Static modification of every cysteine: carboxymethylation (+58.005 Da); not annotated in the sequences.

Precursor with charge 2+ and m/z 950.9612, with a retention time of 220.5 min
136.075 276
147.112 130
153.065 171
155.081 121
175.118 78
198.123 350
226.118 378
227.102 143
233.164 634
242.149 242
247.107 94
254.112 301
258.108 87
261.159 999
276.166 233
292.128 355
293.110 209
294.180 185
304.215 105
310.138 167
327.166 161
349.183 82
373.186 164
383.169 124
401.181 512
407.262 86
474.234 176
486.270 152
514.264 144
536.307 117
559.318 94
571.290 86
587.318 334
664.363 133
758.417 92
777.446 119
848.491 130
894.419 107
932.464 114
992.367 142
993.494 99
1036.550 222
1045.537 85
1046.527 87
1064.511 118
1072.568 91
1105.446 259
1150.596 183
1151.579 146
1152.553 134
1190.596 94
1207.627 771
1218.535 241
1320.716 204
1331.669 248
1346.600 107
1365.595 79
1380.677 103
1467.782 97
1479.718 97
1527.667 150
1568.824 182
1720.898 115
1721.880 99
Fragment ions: 310.138: y2, 536.307: y4, 1527.667: y12, 894.419: y14++, 261.159: b2, 1365.595: b11, 292.128: y2-H2O, 293.110: y2-NH3, 233.164: a2, 136.075: immonium Y
Best hit: IFLPEMSEKCEILQY
Conf.: 65%
Other candidates: none of these, probability 35%

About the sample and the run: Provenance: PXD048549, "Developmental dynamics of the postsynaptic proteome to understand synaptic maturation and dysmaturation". Organisms in this study: Callithrix jacchus and Mus musculus. Conditions of this sample: health: normal; time: adult; extract: postsynaptic density fraction. The sample was digested using trypsin. How were the spectra acquired? On Q Exactive HF-X, using HCD.